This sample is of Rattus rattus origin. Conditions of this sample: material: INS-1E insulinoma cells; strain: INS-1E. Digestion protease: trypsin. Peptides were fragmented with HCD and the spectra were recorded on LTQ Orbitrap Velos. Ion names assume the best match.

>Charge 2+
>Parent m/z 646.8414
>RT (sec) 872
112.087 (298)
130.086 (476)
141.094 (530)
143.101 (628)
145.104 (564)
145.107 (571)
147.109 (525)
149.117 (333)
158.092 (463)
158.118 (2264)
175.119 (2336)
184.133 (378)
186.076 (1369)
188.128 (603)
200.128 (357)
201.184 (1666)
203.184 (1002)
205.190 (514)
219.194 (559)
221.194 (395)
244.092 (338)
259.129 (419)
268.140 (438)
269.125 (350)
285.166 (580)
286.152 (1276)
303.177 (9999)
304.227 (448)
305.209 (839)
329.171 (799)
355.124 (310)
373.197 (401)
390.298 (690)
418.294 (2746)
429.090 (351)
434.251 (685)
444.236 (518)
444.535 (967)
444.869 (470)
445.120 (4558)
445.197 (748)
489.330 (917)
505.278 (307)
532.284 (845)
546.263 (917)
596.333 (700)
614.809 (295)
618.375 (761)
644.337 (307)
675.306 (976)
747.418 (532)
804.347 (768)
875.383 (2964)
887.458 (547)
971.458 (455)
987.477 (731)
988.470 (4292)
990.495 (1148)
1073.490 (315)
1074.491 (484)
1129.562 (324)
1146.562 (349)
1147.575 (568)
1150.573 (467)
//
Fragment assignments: y1 +R (175.119), y2 +Q (303.177), y4 +QD (546.263), y5 +E (675.306), y6 +E (804.347), y7 +A (875.383), b1 +(itraq8)-I (418.294), b2 +A (489.330), b3 +E (618.375), b4 +E (747.418), b6 +QD (990.495), y1-NH3 (158.092), y2-H2O (285.166), y2-NH3 (286.152), a1 (390.298), int(QD) (244.092), imm R-NH3 (112.087), intact tag (305.209)
Putative IDs: {"(itraq8)-IAEEQDQR": "very high, 99%"}
PTMs: an iTRAQ 8-plex tag on the N-terminus; Elemental formula: C46[13C]7H89N16[15N]O20; Intensity explained: 45%; Bonds covered: 6 of 7; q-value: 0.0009; Neutral mass: 1291.668 Da; Stretches of unproven order: Q5-D6